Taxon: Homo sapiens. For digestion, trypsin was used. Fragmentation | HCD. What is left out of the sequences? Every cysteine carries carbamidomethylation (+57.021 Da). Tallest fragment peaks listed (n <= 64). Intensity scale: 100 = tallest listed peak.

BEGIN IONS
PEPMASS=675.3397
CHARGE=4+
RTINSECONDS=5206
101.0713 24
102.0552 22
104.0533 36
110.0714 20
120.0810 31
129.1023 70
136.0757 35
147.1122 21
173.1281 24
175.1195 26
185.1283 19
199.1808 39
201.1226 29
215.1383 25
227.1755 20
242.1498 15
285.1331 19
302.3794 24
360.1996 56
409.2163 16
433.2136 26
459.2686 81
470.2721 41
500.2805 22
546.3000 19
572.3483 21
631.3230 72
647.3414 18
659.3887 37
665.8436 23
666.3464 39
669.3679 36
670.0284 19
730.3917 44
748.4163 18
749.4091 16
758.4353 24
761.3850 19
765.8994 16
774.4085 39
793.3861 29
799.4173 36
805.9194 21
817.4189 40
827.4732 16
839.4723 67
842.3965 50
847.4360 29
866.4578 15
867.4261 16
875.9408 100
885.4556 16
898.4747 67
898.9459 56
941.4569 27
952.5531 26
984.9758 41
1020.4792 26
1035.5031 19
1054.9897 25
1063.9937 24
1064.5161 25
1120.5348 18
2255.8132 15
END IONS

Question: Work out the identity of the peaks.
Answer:
y1 +R	175.1195
y3 +GQ	360.1996
y4 +V	459.2686
y5 +L	572.3483
y6 +S	659.3887
y7 +D	774.4085
y13^2+	765.8994
y14^2+ +Y	847.4360
y15^2+ +G	875.9408
y16^2+ +M	941.4569
y17^2+ +S	984.9758
b4	500.2805
b5 +M	631.3230
b6 +V	730.3917
b7 +S	817.4189
b7^2+	409.2163
b14^2+	842.3965
b15^2+ +I	898.9459
b17^2+ +QD	1020.4792
b18^2+ +S	1063.9937
b19^2+ +L	1120.5348
y8-NH3	885.4556
y15-NH3^2+	867.4261
b7-H2O	799.4173
b18-H2O^2+	1054.9897
internal SL-CO	173.1281
internal SL	201.1226
internal IQ	242.1498
imm. Q	101.0713
imm. E	102.0552
imm. M	104.0533
imm. Y	136.0757

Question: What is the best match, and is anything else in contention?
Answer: RTELMVSMGYTREEIQDSLVGQR, 99%